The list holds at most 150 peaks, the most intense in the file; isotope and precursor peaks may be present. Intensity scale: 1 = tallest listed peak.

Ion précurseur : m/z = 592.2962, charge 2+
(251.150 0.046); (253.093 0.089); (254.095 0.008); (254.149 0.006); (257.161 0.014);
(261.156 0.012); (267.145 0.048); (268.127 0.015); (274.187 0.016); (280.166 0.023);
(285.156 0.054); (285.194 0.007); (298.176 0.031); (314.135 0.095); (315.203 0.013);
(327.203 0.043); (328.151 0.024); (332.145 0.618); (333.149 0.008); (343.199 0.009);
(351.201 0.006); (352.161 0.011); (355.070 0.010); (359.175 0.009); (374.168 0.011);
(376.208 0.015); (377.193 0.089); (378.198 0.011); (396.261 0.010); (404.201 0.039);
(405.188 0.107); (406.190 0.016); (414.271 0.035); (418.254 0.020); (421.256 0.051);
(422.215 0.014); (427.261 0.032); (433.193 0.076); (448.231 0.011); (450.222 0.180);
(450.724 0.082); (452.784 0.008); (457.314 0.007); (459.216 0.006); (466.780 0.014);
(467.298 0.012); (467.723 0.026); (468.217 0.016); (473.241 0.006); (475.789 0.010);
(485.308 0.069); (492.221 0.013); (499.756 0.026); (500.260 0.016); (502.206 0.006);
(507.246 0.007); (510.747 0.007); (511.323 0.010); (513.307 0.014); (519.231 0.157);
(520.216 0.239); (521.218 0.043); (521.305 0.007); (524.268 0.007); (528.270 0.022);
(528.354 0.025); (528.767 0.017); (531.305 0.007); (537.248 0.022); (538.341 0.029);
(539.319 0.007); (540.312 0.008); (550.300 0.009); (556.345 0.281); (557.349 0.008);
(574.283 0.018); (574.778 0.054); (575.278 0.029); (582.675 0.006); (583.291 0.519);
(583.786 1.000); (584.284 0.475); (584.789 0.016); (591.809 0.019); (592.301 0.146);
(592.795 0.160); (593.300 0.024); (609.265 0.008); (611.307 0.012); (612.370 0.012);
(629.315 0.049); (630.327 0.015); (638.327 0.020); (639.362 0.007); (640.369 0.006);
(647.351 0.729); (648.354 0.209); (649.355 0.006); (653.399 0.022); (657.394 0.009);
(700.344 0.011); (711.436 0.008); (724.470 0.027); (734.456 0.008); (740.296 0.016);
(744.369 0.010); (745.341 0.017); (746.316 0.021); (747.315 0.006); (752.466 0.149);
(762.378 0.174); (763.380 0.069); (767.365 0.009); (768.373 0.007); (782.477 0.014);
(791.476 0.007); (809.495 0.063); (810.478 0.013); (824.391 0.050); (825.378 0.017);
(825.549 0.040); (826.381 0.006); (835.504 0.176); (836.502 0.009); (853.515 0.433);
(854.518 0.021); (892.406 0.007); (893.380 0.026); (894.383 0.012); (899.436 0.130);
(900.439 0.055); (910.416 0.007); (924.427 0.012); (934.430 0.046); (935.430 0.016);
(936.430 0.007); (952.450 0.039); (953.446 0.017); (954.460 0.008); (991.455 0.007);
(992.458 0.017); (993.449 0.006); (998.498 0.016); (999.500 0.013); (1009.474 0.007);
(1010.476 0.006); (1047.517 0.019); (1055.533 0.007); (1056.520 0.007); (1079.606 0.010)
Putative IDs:
* QGVHDPEFVR | 99%
Elemental formula: C52H78N16O16 | Calculated mass: 1182.5782 Da | Precursor error: -0.3 ppm | Explained intensity: 56% | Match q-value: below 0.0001 | Source protein: Myo-inositol-1-phosphate synthase (MXAN_0452, Q1DF51) | Organism: Myxococcus xanthus | Neutral mass: 1182.578 Da
Annotated peaks:
| m/z | ion |
|---|---|
| 274.187 | y2 |
| 421.256 | y3 |
| 550.300 | y4 |
| 647.351 | y5 |
| 762.378 | y6 |
| 899.436 | y7 |
| 450.222 | y7++ |
| 998.498 | y8 |
| 499.756 | y8++ |
| 1055.533 | y9 |
| 528.270 | y9++ |
| 285.156 | b3 |
| 422.215 | b4 |
| 1009.474 | b9 |
| 630.327 | y5-NH3 |
| 744.369 | y6-H2O |
| 267.145 | b3-H2O |
| 268.127 | b3-NH3 |
| 404.201 | b4-H2O |
| 405.188 | b4-NH3 |
| 519.231 | b5-H2O |
| 520.216 | b5-NH3 |
| 746.316 | b7-NH3 |
| 893.380 | b8-NH3 |
| 991.455 | b9-H2O |
| 257.161 | a3 |
| 583.291 | prec-H2O++ |
| 583.786 | prec-NH3++ |
| 253.093 | int. HD |
| 352.161 | int. VHD |
| 374.168 | int. PEF |
| 473.241 | int. PEFV |
| 254.095 | int. HD 13C |
| 406.190 | b4-NH3 13C |
| 450.724 | y7++ 13C |
| 500.260 | y8++ 13C |
| 521.218 | b5-NH3 13C |
| 528.767 | y9++ 13C |
| 584.284 | prec-NH3++ 13C |
| 584.789 | prec-NH3++ 13C2 |
| 648.354 | y5 13C |
| 649.355 | y5 13C2 |
| 747.315 | b7-NH3 13C |
| 763.380 | y6 13C |
| 894.383 | b8-NH3 13C |
| 900.439 | y7 13C |
| 999.500 | y8 13C |
| 1010.476 | b9 13C |

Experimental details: Organism: Myxococcus xanthus DK 1622. Sample conditions: strain: DK1622 background; material: cells. The digest was prepared with trypsin. Measured on Orbitrap Exploris 480 (HCD).